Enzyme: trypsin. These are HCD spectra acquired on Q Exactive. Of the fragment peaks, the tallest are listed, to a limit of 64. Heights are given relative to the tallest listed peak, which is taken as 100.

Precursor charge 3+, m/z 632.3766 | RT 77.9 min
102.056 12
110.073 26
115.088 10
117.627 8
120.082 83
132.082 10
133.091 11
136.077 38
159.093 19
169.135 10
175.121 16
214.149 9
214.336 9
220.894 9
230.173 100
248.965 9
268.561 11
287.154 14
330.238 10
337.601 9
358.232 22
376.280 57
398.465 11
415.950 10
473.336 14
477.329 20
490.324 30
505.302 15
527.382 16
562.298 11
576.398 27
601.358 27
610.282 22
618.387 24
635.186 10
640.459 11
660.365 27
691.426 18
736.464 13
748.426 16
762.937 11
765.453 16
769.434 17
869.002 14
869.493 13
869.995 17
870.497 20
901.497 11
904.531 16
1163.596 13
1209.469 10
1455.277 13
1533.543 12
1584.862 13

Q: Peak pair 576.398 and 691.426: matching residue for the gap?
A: Taking the difference yields 115.028, in agreement with aspartate (D), residue mass 115.027.

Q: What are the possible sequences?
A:
1. (+229.16)-QFLFRPWDVTK(+229.16) 99%

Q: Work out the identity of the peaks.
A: {"intact tag": 230.173, "imm(F)": 120.082, "y1": 376.280, "b3-17": 601.358, "b8^2": 660.365, "y3": 576.398, "b3": 618.387, "b1": 358.232, "y2": 477.329, "imm(W)": 159.093, "y4": 691.426, "b4-17": 748.426, "b4": 765.453, "b5-17": 904.531, "b2": 505.302, "a1": 330.238}

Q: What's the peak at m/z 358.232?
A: mz=358.232; ion=b1; description=the first residue (Q), charge 1+

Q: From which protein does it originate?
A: Ubiquitin-like modifier-activating enzyme 1 (Uba1, Q02053, Mus musculus), residues 516 to 526.